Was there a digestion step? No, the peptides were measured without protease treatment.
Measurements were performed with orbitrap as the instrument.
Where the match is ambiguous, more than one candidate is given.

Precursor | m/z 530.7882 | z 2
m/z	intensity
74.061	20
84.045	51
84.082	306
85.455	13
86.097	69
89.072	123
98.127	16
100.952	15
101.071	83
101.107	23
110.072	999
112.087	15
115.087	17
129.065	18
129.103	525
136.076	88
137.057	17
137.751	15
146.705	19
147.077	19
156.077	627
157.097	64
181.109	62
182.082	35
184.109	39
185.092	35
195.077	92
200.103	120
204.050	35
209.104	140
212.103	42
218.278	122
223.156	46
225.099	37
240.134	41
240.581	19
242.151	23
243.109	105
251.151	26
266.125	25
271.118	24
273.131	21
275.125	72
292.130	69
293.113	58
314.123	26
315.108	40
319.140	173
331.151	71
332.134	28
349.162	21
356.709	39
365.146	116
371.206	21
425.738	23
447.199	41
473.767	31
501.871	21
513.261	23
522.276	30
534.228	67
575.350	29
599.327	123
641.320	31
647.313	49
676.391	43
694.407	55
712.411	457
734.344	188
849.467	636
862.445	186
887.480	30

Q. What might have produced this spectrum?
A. NPHIRVTSH (confident)

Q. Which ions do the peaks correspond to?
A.
156.077	y1 +H
243.109	y2 +S
599.327	y5 +RVT
712.411	y6 +I
356.709	y6++
849.467	y7 +H
473.767	y8++ +P
212.103	b2 +NP
349.162	b3 +H
225.099	y2-H2O
694.407	y6-H2O
195.077	b2-NH3
331.151	b3-H2O
332.134	b3-NH3
887.480	b8-H2O
184.109	a2
522.276	prec-NH3++
223.156	int(HI-CO)
251.151	int(HI)
74.061	T immonium
86.097	L/I immonium
110.072	H immonium
112.087	R-NH3 immonium
Another precursor seems to contribute: AQKSISQHY (2+), giving y1 182.082, b2 200.103, y2 319.140, y3 447.199, y4 534.228, y5 647.313, y6 734.344, y7 862.445